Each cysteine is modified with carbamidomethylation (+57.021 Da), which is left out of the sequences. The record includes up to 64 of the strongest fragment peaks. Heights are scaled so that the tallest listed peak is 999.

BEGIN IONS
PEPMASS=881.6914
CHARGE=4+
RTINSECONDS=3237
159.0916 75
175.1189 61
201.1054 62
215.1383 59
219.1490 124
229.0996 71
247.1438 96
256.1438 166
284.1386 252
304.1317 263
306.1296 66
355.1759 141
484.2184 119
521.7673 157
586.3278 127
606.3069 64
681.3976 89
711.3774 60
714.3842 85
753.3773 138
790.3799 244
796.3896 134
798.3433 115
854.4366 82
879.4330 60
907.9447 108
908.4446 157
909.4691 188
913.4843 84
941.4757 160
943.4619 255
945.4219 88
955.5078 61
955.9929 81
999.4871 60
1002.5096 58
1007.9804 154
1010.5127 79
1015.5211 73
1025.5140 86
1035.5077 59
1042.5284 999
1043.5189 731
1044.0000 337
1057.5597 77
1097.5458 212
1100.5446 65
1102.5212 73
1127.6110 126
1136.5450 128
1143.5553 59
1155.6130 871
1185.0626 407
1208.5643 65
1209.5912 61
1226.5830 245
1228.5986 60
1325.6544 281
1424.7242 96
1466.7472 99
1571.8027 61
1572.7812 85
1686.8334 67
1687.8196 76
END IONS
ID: VFGIRNPEEIPWAEAGADFVVESTGVFTDKDK, confident, 99%
Mods: none | Elemental formula: C160H239N39O51 | Mass error: +1.6 ppm | Intensity explained: 62% | Cleavages seen: 19 of 31 | Precursor neutral mass: 3522.736 Da | Order not shown by the fragments: V1-F2, G3-E8, W12-A13, G25-V26, T28-K32
Interpreted peaks:
Imm-W 159.0916
a2 219.1490
b2 247.1438
PW-CO internal 256.1438
PW internal 284.1386
PWA internal 355.1759
PWAE internal 484.2184
b9++ 521.7673
y5 606.3069
y6 753.3773
y22+++ 790.3799
y16++ 879.4330
y17++ 907.9447
y17++ M+1 908.4446
y8 909.4691
b8 913.4843
y18++ 943.4619
y19++ 1007.9804
y9 1010.5127
b9-NH3 1025.5140
b9 1042.5284
y10 1097.5458
y21++ 1136.5450
b10 1155.6130
y22++ 1185.0626
y11-H2O 1208.5643
y11 1226.5830
y12 1325.6544
y13 1424.7242
y14 1571.8027
y15 1686.8334

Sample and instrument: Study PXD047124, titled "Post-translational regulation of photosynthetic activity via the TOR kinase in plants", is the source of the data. The sample derives from Nicotiana benthamiana. The sample: material: leaf; treatment: vehicle (DMSO). The protease used was trypsin. For these measurements the instrument was Q Exactive and fragmentation was done by HCD.